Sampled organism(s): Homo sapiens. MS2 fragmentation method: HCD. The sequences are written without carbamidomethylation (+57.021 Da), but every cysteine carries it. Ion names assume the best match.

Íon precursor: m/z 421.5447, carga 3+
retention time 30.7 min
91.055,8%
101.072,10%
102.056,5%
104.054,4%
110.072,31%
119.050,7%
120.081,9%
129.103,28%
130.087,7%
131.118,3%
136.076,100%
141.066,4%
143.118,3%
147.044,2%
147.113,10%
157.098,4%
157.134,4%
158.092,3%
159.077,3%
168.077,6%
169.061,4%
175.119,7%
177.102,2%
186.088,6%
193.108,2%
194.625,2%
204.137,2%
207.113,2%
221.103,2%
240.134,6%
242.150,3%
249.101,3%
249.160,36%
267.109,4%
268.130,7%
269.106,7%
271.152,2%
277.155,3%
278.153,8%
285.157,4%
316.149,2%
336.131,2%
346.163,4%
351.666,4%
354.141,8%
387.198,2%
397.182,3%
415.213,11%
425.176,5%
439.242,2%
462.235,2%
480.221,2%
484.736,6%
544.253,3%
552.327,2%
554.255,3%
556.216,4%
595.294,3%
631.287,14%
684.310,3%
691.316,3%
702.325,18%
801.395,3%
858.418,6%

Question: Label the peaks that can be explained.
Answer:
y1 147.113
y2 278.153
y3 415.213
y4 544.253
y5 631.287
y5²⁺ 316.149
y6 702.325
y6²⁺ 351.666
y7 801.395
y8 858.418
b2 277.155
b4 462.235
y1-H2O 129.103
y1-NH3 130.087
y6-H2O 684.310
a2 249.160
int(AS-H2O) 141.066
int(GV) 157.098
int(QG-CO) 158.092
int(AS) 159.077
int(QG) 186.088
int(IQ) 242.150
int(EH-H2O) 249.101
int(EH) 267.109
int(HM) 269.106
int(QGV) 285.157
int(SEH-H2O) 336.131
int(SEH) 354.141
int(ASEH) 425.176
Q immonium 101.072
E immonium 102.056
M immonium 104.054
H immonium 110.072
Y immonium 136.076

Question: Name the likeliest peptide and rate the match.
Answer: {"YIQGVASEHMK": 0.99}

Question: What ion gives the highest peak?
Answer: Peak at m/z 136.076, assigned Y immonium: the immonium ion of tyrosine.

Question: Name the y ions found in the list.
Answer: y1, y2, y3, y4, y5, y6, y7 and y8.